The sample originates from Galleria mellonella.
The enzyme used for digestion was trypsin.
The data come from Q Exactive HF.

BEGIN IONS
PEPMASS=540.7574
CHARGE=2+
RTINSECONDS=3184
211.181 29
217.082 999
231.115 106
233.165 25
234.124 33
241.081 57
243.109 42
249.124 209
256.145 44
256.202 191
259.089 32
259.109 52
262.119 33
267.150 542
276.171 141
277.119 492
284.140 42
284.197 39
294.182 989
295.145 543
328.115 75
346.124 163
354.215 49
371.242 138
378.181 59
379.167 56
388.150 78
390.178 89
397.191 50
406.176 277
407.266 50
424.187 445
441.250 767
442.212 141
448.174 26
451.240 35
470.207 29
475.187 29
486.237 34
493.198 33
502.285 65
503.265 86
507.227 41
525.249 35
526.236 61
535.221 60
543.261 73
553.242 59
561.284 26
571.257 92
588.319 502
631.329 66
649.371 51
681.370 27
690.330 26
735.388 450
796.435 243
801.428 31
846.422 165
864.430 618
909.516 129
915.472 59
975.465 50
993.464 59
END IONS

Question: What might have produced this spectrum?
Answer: SEEFFFFK
Match confidence: 99%

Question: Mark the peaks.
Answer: b2 = 217.082, int. EF-28 = 249.124, int. EF-18 = 259.109, int. FF-28 = 267.150, y2-18 = 276.171, int. EF = 277.119, y2 = 294.182, int. FF = 295.145, b3-18 = 328.115, b3 = 346.124, int. EFF-18 = 406.176, int. EFF = 424.187, y3 = 441.250, int. FFF = 442.212, b4-18 = 475.187, b4 = 493.198, int. EFFF = 571.257, y4 = 588.319, y5 = 735.388, y6-18 = 846.422, y6 = 864.430, y7-18 = 975.465, y7 = 993.464

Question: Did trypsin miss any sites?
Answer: None.